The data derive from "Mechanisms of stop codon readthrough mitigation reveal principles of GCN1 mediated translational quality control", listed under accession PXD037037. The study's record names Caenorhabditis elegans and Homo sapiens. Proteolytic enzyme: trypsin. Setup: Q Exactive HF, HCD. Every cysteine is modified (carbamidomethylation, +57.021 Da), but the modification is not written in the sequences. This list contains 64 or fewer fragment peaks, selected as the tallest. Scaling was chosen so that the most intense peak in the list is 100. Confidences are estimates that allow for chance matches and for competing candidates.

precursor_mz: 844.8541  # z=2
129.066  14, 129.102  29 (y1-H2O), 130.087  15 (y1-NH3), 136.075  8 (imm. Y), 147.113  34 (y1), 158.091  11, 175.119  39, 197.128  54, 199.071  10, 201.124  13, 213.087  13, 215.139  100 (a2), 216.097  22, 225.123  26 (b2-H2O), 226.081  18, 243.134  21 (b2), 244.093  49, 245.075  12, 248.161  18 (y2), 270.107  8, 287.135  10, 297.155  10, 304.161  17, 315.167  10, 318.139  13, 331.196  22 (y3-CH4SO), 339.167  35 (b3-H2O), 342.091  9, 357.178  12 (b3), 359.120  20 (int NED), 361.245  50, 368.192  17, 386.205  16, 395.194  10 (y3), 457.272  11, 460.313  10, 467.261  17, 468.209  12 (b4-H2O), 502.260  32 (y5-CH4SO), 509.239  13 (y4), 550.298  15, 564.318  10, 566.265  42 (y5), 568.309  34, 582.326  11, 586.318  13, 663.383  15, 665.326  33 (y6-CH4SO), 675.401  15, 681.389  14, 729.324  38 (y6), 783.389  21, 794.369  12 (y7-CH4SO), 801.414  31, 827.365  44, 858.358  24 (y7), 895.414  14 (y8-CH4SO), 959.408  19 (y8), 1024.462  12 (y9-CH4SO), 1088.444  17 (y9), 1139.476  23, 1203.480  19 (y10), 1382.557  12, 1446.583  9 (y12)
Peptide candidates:
#1 EINEDETEYGNM[Oxidation]TK (0.99)
PTMs: oxidation on M12; Molecular formula: C68H105N17O31S; Calculated monoisotopic mass: 1687.6883 Da; Precursor mass error: +3.2 ppm; Explained intensity: 48%; Species: Caenorhabditis elegans; Precursor neutral mass: 1687.694 Da; Order not fixed by the main ion series: E1-I2